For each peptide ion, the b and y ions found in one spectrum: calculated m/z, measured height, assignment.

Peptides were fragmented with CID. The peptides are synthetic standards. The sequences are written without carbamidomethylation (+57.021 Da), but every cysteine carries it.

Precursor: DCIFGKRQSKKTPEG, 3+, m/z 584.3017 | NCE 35
681.878 ... 999 = y12++
738.420 ... 765 = y13++
674.861 ... 178 = b11++
531.277 ... 176 = y5
276.065 ... 175 = b2
608.344 ... 173 = y11++
773.912 ... 155 = b13++
302.135 ... 151 = y3
725.385 ... 107 = b12++
610.814 ... 74 = b10++
389.149 ... 69 = b3
515.786 ... 58 = y9++
403.182 ... 55 = y4
536.217 ... 45 = b4
503.250 ... 35 = b8++
721.334 ... 35 = b6
746.404 ... 28 = y7
659.372 ... 27 = y6
439.221 ... 27 = b7++
437.735 ... 19 = y8++
818.435 ... 19 = y14++
373.706 ... 16 = y7++
874.463 ... 15 = y8
838.433 ... 14 = b14++
593.239 ... 12 = b5
1220.620 ... 9 = b10
361.171 ... 8 = b6++
205.082 ... 8 = y2
877.435 ... 8 = b7
330.190 ... 5 = y6++
266.142 ... 4 = y5++
1005.493 ... 4 = b8
1158.659 ... 3 = y10
1030.564 ... 2 = y9
1092.526 ... 1 = b9
1215.680 ... 1 = y11

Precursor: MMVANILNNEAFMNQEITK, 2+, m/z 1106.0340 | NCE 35
1551.747 ... 999 = y13
1010.498 ... 948 = y8
863.429 ... 890 = y7
1438.663 ... 828 = y12
1081.535 ... 746 = y9
732.389 ... 676 = y6
1324.620 ... 482 = y11
1210.577 ... 367 = y10
1201.570 ... 325 = b11
660.321 ... 274 = b6
1479.679 ... 201 = b13
1348.639 ... 190 = b12
1001.491 ... 167 = b9
618.346 ... 156 = y5
773.405 ... 155 = b7
490.287 ... 154 = y4
925.459 ... 145 = y16++
1130.533 ... 140 = b10
1664.831 ... 139 = y14
1778.874 ... 131 = y15
887.448 ... 130 = b8
1963.907 ... 128 = b17
974.993 ... 125 = y17++
1721.781 ... 112 = b15
1850.823 ... 91 = b16
1593.722 ... 74 = b14
361.245 ... 71 = y3
547.237 ... 67 = b5
889.941 ... 66 = y15++
1948.980 ... 35 = y17
1040.514 ... 31 = y18++
433.194 ... 30 = b4
362.157 ... 25 = b3
1849.911 ... 23 = y16
776.377 ... 19 = y13++
541.271 ... 12 = y9++

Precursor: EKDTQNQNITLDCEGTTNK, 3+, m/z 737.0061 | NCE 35
924.373 ... 999 = y8
924.407 ... 999 = b16++
1138.505 ... 778 = y10
1037.457 ... 496 = y9
569.756 ... 362 = y10++
809.346 ... 328 = y7
536.257 ... 319 = b9++
700.836 ... 316 = b12++
643.323 ... 306 = b11++
520.273 ... 277 = y5
519.232 ... 253 = y9++
586.781 ... 231 = b10++
626.298 ... 187 = y11++
649.315 ... 181 = y6
958.422 ... 172 = b8
1071.506 ... 170 = b9
845.373 ... 156 = b14++
602.278 ... 152 = b5
683.319 ... 145 = y12++
844.380 ... 120 = b7
463.251 ... 115 = y4
362.203 ... 98 = y3
873.884 ... 83 = b15++
716.321 ... 81 = b6
804.370 ... 74 = y14++
462.690 ... 73 = y8++
1031.953 ... 71 = b18++
976.437 ... 62 = y17++
1172.554 ... 61 = b10
1040.484 ... 55 = y18++
474.219 ... 45 = b4
405.177 ... 40 = y7++
974.931 ... 39 = b17++
1285.638 ... 38 = b11
1251.589 ... 36 = y11
479.715 ... 35 = b8++
422.693 ... 29 = b7++
868.399 ... 24 = y15++
373.172 ... 19 = b3
261.156 ... 18 = y2
1365.631 ... 16 = y12
258.145 ... 13 = b2
918.923 ... 11 = y16++
1400.665 ... 9 = b12
358.664 ... 7 = b6++
747.349 ... 5 = y13++
1689.738 ... 3 = b14
237.613 ... 2 = b4++
232.129 ... 1 = y4++

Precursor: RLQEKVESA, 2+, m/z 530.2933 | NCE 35
485.769 ... 999 = b8++
442.253 ... 947 = b7++
754.457 ... 706 = b6
655.389 ... 469 = b5
398.251 ... 375 = b3
377.732 ... 248 = b6++
270.192 ... 149 = b2
883.500 ... 134 = b7
177.087 ... 72 = y2
662.336 ... 55 = y6
452.243 ... 54 = y8++
306.130 ... 49 = y3
405.198 ... 46 = y4
328.198 ... 22 = b5++
264.150 ... 19 = b4++
903.478 ... 19 = y8
395.701 ... 11 = y7++
970.532 ... 10 = b8
267.150 ... 8 = y5++
331.671 ... 6 = y6++
527.294 ... 4 = b4

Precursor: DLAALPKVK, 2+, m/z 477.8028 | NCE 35
726.487 ... 999 = y7
655.450 ... 825 = y6
471.329 ... 784 = y4
584.413 ... 496 = y5
229.118 ... 467 = b2
300.155 ... 464 = b3
363.747 ... 451 = y7++
371.193 ... 405 = b4
420.289 ... 208 = y8++
808.493 ... 150 = b8
484.277 ... 51 = b5
709.424 ... 31 = b7
246.181 ... 30 = y2
292.710 ... 21 = y5++
147.113 ... 19 = y1
328.229 ... 18 = y6++
581.329 ... 15 = b6
355.216 ... 13 = b7++
374.276 ... 9 = y3
404.750 ... 5 = b8++
236.168 ... 3 = y4++